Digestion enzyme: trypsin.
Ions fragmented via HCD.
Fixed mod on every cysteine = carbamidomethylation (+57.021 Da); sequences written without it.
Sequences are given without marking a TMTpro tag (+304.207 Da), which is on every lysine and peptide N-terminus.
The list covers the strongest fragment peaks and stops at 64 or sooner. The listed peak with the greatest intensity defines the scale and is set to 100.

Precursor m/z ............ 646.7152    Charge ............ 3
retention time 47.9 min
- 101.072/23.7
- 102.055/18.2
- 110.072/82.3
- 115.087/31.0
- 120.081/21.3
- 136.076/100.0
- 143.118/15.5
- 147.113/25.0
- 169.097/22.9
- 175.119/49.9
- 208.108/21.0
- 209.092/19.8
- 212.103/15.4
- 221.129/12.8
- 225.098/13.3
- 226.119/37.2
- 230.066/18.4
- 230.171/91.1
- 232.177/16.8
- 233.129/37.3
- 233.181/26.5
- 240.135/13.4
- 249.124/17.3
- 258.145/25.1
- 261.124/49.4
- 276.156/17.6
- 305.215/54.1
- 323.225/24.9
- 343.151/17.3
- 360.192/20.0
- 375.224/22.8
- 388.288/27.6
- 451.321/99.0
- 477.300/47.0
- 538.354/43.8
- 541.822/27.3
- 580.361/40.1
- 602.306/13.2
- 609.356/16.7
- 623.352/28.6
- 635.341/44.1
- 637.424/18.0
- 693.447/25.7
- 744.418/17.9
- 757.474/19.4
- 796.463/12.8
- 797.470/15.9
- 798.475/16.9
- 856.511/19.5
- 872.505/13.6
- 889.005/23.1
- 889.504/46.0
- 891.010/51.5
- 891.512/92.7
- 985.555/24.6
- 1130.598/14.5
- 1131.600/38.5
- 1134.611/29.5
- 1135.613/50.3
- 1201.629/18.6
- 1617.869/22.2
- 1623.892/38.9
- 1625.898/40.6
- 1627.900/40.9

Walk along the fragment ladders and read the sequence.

Precursor neutral mass is 1937.124 Da (m/z 646.7152, charge state 3+).

y ladder, starting at 19.018 for water plus a proton, read from the C-terminus:
y1 451.321: +432.303 = K(+304.21)
y2 580.361: +129.040 = E
y3 693.447: +113.086 = L/I
y4 856.511: +163.064 = Y
y5 985.555: +129.044 = E
y7 1201.629: +216.074 = maybe D + T, or E + S; order not shown
MH+ exceeds the last y ion by 736.50, corresponding to K(+304.21) with the terminal +304.21

Together the steps give K[gap 216.074]EYLEK, with each open stretch written as its mass. L stands for leucine or isoleucine, which have the same mass.

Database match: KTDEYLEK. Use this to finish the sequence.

The gap of 216.074 is TD, calculated 216.075.
The whole peptide comes to 1937.129 Da, against 1937.124 measured.

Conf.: 99%
Identified fragments:
451.321,y1 +K
580.361,y2 +E
693.447,y3 +L
856.511,y4 +Y
985.555,y5 +E
1201.629,y7 +TD
477.300,b3^2 +KTD
541.822,b4^2 +E
623.352,b5^2 +Y
744.418,b7^2 +LE
102.055,immonium E
136.076,immonium Y
305.215,cleaved tag